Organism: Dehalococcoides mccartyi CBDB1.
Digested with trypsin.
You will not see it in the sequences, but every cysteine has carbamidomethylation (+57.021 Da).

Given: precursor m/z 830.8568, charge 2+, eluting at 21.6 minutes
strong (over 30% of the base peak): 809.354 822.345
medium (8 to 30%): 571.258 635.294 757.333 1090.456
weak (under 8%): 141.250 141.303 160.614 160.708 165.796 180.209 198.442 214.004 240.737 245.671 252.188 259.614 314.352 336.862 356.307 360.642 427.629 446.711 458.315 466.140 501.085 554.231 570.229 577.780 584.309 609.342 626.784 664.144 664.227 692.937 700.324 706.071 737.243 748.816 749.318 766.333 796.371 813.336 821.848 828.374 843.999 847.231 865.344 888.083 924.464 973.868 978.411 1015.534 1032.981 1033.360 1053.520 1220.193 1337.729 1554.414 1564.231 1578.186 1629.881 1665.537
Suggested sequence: [+43.0058]-RQNEPGAKETDEDE
Estimated confidence: 85%
Alternative assignments: nothing close
Elemental formula: C64H101N21O31 | Calculated mass: 1659.6972 Da | Explained intensity: 57% | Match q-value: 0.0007 | Protein: Conserved domain protein (cbdbA1024, A0A916KMN4) | Protein positions: 428-441 | Taxon: Dehalococcoides mccartyi | Observed mass: 1659.699 Da | Order not shown by the fragments: R1-E4, P5-A7, E12-D13
What each peak is:
- b4-NH3, 554.231
- b4, 571.258
- b10++, 577.780
- PGAKET internal, 584.309
- b11-NH3++, 626.784
- b11++, 635.294
- y6, 737.243
- b13-NH3++, 748.816
- b13-NH3++ iso1, 749.318
- b13++, 757.333
- b7, 796.371
- precursor-H2O++, 821.848
- precursor-NH3++, 822.345
- y7, 865.344
- b8, 924.464
- b9, 1053.520
- y10, 1090.456